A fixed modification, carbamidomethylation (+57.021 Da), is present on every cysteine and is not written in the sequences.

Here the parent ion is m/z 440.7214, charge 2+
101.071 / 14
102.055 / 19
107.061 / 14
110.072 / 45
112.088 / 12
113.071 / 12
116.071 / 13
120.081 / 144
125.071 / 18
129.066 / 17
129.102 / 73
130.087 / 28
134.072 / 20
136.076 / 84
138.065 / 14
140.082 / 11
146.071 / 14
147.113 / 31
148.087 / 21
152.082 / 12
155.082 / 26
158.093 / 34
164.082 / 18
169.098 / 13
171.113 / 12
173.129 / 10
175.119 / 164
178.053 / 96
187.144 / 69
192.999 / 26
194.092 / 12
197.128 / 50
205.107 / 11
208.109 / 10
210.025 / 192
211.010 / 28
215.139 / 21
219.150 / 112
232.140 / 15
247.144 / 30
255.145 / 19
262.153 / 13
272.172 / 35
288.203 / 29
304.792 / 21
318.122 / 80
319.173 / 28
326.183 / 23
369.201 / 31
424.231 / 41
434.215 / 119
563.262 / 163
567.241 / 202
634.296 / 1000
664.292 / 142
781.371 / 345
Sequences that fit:
#1 VFAEVCR (0.98)
Theoretical neutral mass: 879.4273 Da
Precursor error: +1.1 ppm
Share of listed intensity explained: 58%
Species: Chlamydomonas reinhardtii
Precursor neutral mass: 879.428 Da
Order not shown by the fragments: V5-C6
Assigned peaks:
101.071 / 14 ?
102.055 / 19 Imm-E
107.061 / 14 ?
110.072 / 45 ?
112.088 / 12 Imm-R-NH3
113.071 / 12 ?
116.071 / 13 ?
120.081 / 144 Imm-F
125.071 / 18 ?
129.066 / 17 ?
129.102 / 73 ?
130.087 / 28 ?
134.072 / 20 ?
136.076 / 84 ?
138.065 / 14 ?
140.082 / 11 ?
146.071 / 14 ?
147.113 / 31 ?
148.087 / 21 ?
152.082 / 12 ?
155.082 / 26 ?
158.093 / 34 y1-NH3
164.082 / 18 ?
169.098 / 13 ?
171.113 / 12 ?
173.129 / 10 ?
175.119 / 164 y1
178.053 / 96 ?
187.144 / 69 ?
192.999 / 26 ?
194.092 / 12 ?
197.128 / 50 ?
205.107 / 11 ?
208.109 / 10 ?
210.025 / 192 ?
211.010 / 28 ?
215.139 / 21 ?
219.150 / 112 a2
232.140 / 15 ?
247.144 / 30 b2
255.145 / 19 ?
262.153 / 13 ?
272.172 / 35 ?
288.203 / 29 ?
304.792 / 21 ?
318.122 / 80 y2-NH3
319.173 / 28 ?
326.183 / 23 ?
369.201 / 31 ?
424.231 / 41 ?
434.215 / 119 y3
563.262 / 163 y4
567.241 / 202 ?
634.296 / 1000 y5
664.292 / 142 ?
781.371 / 345 y6

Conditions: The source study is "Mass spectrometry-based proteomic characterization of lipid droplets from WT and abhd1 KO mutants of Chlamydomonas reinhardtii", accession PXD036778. The sample is from Chlamydomonas reinhardtii. Conditions of this sample: material: isolated lipid droplets; treatment: nitrogen starvation; genotype: abhd1-2 knockout. The protease here was trypsin. The instrument in this experiment was Q Exactive HF.